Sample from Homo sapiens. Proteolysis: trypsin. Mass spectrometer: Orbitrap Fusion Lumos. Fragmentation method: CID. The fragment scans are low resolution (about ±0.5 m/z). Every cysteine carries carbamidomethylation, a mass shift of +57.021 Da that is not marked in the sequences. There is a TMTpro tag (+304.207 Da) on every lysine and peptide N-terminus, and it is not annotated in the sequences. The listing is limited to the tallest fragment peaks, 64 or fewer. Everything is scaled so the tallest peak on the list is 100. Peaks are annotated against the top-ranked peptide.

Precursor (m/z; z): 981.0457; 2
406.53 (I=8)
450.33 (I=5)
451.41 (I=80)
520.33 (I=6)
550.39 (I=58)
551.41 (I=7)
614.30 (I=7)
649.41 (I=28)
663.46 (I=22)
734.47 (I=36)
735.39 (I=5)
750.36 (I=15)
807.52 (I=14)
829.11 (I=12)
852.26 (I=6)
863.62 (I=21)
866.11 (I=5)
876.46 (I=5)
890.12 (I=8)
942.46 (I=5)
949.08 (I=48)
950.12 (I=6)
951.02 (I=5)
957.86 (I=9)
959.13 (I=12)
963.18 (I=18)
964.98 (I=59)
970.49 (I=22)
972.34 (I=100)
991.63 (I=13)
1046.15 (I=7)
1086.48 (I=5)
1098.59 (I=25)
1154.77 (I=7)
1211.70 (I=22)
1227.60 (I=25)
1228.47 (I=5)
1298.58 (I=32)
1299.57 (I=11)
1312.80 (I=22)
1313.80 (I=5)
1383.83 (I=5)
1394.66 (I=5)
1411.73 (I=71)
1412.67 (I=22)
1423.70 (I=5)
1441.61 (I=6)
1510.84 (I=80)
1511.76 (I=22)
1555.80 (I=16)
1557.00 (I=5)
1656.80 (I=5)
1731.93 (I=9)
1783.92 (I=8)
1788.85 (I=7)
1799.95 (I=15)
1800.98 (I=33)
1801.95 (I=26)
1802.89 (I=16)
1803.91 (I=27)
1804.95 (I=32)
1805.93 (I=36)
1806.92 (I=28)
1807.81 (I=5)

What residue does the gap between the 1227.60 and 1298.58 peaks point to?
Observed difference: 70.98. Matching residue: alanine (A). Residue mass: 71.04.

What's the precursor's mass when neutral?
With 1.00728 as the proton mass, (m/z − 1.00728) × 2 = 1960.077 Da.

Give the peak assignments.
451.41 y1+ | 550.39 y2+ | 663.46 y3+ | 734.47 y4+ | 863.62 y5+ | 991.63 y6+ | 1154.77 y7+ | 1211.70 y8+ | 1312.80 y9+ | 1555.80 y11+ | 520.33 b2+ | 649.41 b3+ | 750.36 b4+ | 807.52 b5+ | 970.49 b6+ | 1098.59 b7+ | 1227.60 b8+ | 1298.58 b9+ | 1411.73 b10+ | 1510.84 b11+ | 1423.70 y10-H2O+ | 1394.66 b10-NH3+ | 942.46 a6+ | 1383.83 a10+ | 972.34 precursor-H2O++ | 551.41 y2+ M+1 | 735.39 y4+ M+1 | 1228.47 b8+ M+1 | 1299.57 b9+ M+1 | 1313.80 y9+ M+1 | 1412.67 b10+ M+1 | 1511.76 b11+ M+1 | 1557.00 y11+ M+1

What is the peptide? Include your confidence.
TNETGYQEAIVK
Estimated confidence: confident

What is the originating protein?
Calcium uptake protein 2, mitochondrial (MICU2, Q8IYU8), residues 215 to 226.

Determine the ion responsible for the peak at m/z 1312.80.
m/z 1312.80: y9+, the last 9 residues (TGYQEAIVK), charge 1+.